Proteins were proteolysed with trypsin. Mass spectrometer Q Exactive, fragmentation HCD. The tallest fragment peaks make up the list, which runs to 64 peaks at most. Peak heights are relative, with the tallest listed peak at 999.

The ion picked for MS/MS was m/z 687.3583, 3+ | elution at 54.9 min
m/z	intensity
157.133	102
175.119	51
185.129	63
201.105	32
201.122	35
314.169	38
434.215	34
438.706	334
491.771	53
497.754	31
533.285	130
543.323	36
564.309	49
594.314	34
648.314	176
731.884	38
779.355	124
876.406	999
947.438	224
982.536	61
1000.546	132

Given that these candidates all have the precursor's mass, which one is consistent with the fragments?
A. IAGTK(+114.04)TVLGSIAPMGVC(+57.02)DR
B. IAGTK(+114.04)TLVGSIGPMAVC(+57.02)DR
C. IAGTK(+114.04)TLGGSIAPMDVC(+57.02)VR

IAGTK(+114.04)TLGGSIAPMDVC(+57.02)VR, candidate C.

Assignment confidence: near certain, 99%
Peaks accounted for:
ion	m/z
a2	157.133
y1	175.119
b2	185.129
int. SI	201.122
y3	434.215
y7^2+	438.706
b10-H2O^2+	491.771
y4	533.285
y5	648.314
y6	779.355
y7	876.406
y8	947.438
b10-H2O	982.536
b10	1000.546